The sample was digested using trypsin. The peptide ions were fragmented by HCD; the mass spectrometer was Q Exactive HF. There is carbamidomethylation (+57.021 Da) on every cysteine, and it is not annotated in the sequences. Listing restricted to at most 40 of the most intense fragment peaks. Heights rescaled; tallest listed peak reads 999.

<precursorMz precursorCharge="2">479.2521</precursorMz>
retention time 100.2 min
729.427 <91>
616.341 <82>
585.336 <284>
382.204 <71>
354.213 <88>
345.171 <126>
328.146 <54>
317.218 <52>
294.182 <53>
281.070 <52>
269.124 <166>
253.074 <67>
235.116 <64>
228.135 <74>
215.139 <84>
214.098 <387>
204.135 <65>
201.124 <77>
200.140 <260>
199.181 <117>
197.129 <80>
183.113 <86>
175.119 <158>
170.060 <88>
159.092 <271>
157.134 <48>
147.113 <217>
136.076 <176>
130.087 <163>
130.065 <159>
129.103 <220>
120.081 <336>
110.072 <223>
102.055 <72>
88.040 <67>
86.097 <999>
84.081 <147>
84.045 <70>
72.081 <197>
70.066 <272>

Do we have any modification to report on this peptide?
Nope.

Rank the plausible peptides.
WWPGNLGK (0.98)

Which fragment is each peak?
70.066 = P immonium, 84.081 = K-NH3 immonium, 86.097 = L/I immonium, 129.103 = y1-H2O, 130.087 = y1-NH3, 147.113 = y1, 159.092 = W immonium, 204.135 = y2, 269.124 = internal-PGN, 317.218 = y3, 345.171 = a2, 585.336 = y6

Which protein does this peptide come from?
Acyl-coenzyme A oxidase acox-1.1 (acox-1.1, O62140, Caenorhabditis elegans), residues 188 to 195.

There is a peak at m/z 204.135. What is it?
Peak at m/z 204.135, assigned y2: the last 2 residues (GK), charge 1+.

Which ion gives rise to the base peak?
Peak at m/z 86.097, assigned L/I immonium: the immonium ion of leucine or isoleucine.